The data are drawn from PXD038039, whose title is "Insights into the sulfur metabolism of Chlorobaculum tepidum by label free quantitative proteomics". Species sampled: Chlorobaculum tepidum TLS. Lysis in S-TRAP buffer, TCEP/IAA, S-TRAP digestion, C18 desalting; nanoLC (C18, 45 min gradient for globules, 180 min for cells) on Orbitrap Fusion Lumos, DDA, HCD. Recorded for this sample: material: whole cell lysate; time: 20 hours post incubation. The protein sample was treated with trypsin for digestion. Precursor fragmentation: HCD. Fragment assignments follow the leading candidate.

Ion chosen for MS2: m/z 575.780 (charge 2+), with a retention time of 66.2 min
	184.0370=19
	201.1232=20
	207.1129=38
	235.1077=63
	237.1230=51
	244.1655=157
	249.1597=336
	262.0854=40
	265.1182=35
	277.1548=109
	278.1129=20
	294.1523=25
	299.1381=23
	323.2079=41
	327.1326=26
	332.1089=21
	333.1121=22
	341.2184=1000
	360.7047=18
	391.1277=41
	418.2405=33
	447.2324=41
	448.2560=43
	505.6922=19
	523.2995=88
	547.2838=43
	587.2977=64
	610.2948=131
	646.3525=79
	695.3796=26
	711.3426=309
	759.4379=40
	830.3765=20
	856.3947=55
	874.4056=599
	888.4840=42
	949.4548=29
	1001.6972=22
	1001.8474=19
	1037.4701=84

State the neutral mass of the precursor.
1149.545 Da, found by subtracting 1.00728 from the m/z and multiplying the difference by 2.

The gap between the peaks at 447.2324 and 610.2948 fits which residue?
Delta = 163.0624; match: tyrosine (Y) (residue mass 163.0633).

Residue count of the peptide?
9 amino acid residues.

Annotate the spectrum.
447.2324,y(4)
610.2948,y(5) +Y
711.3426,y(6) +T
874.4056,y(7) +Y
1037.4701,y(8) +Y
277.1548,b(2) +LY
856.3947,y(7)-H2O
249.1597,a(2)
237.1230,YT-CO internal
265.1182,YT internal
278.1129,YN internal
299.1381,YY-CO internal
327.1326,YY internal

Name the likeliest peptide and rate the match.
LYYTYNASR (99%)
Probable co-eluting peptide: M[Oxidation]NELVEAATR/2 at m/z 575.28, with b(2) 262.0854, b(3) 391.1277, y(4) 418.2405, y(5) 547.2838, y(6) 646.3525, y(7) 759.4379, y(8) 888.4840